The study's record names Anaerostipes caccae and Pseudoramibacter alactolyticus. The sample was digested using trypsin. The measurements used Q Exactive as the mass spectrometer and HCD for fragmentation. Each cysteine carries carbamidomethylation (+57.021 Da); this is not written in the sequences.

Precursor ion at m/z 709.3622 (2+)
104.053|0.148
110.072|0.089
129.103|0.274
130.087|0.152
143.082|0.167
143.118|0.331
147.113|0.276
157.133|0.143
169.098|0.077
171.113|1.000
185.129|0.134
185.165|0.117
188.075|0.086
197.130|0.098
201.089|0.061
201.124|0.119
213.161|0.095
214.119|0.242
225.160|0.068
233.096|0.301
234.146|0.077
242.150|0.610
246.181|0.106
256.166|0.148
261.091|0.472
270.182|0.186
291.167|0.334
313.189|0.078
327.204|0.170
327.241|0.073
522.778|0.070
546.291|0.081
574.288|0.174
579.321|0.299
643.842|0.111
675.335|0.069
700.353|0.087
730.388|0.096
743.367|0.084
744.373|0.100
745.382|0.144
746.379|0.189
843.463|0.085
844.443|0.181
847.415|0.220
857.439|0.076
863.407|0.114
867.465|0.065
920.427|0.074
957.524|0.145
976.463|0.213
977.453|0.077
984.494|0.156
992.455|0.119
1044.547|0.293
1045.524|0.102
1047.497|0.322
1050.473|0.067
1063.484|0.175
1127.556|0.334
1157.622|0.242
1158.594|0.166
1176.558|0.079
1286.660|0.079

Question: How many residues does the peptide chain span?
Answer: The peptide has 13 residues.

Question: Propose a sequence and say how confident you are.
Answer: MELSNLRPADGSK
Assignment confidence: 0.99

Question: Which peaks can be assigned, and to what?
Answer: immonium M (104.053); y1-H2O (129.103); y1-NH3 (130.087); y1 (147.113); a2 (233.096); y2 (234.146); b2 (261.091); y3 (291.167); y10++ (522.778); y6 (574.288); y11++ (579.321); y12++ (643.842); parent-H2O++ (700.353); y7 (730.388); y8 (843.463); b7 (844.443); y9 (957.524); y10 (1044.547); b10 (1127.556); y11 (1157.622); y12 (1286.660)

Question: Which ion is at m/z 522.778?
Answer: For m/z 522.778, the assignment is y10++: the last 10 residues (SNLRPADGSK), charge 2+.

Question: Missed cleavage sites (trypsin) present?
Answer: No missed sites.

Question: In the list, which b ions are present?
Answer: b2, b7 and b10.